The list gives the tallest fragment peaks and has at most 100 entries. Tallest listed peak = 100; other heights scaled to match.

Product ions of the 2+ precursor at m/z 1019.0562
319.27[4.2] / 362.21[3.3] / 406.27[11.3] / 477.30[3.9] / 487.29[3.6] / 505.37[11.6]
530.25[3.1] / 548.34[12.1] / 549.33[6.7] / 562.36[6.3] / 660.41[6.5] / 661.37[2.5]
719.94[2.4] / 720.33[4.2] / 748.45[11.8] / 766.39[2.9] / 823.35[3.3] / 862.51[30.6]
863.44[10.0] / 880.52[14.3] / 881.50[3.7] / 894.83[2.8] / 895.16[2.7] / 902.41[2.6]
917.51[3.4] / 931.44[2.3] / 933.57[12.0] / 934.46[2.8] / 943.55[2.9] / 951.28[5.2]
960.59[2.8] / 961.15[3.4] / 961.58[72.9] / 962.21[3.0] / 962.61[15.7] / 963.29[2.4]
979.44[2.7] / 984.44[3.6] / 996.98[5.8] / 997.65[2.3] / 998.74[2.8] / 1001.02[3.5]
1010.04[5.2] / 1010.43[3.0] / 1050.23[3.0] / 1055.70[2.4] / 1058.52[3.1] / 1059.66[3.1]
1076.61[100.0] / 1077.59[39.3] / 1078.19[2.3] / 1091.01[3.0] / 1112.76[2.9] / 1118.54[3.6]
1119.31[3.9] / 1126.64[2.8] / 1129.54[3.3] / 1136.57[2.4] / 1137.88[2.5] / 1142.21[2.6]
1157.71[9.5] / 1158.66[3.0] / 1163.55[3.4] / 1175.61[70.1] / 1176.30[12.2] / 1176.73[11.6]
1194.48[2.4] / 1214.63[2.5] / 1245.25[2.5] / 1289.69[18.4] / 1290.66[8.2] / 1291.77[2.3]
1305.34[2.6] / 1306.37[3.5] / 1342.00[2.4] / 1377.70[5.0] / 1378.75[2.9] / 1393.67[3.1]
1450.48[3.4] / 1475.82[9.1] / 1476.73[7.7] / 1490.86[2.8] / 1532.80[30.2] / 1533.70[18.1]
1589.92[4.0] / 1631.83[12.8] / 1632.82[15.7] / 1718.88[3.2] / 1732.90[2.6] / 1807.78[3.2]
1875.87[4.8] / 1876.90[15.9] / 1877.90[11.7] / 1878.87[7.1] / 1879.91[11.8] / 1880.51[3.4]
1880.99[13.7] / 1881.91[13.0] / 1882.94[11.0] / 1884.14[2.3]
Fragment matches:
1076.61  y10
961.58  b6
1175.61  y11
1077.59  y10 M+1
862.51  b5
1532.80  y14
1289.69  y12
1533.70  y14 M+1
1632.82  y15 M+1
880.52  y8
1631.83  y15
933.57  a6
748.45  b4
505.37  b2
406.27  b1
1157.71  b8
1475.82  y13
1290.66  y12 M+1
1476.73  y13 M+1
660.41  y6
562.36  b3
1010.04  prec-H2O²⁺
1377.70  b10
319.27  y3
1589.92  b12
477.30  a2
881.50  y8 M+1
487.29  b2-H2O
823.35  y7
1718.88  b13
530.25  y5-NH3
943.55  b6-H2O
1378.75  b10 M+1
1490.86  b11
979.44  y9
661.37  y6 M+1
1214.63  b9
Sequences that fit:
1. (tmtpro)-TVGWNVPVGYLVESGR, 99%
PTMs: a TMTpro tag on the N-terminus | Precursor mass error: -1.8 ppm | Share of listed intensity explained: 65% | Bond coverage: 13 of 15 | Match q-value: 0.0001 | Protein: Melanotransferrin (MELTF, P08582) | Protein's organism: Homo sapiens | Order not shown by the fragments: S14-R16

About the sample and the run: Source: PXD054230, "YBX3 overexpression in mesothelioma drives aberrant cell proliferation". The material is from Homo sapiens. OOPS (AGPC phase partition) interfaces and inputs solubilised in RapiGest, reduced, alkylated, trypsin digested, TMTpro labelled, high-pH reverse-phase fractionated; nano-LC C18 on Orbitrap Eclipse, DDA with TMT MS2/MS3. Experimental condition: material: cultured cells; mixed conditions: mesothelioma patient-derived cell lines 7T, 8T, 13T and healthy primary control cells. The protease used was trypsin. The method of fragmentation was CID. Expect fragment mass errors of up to 0.5 m/z.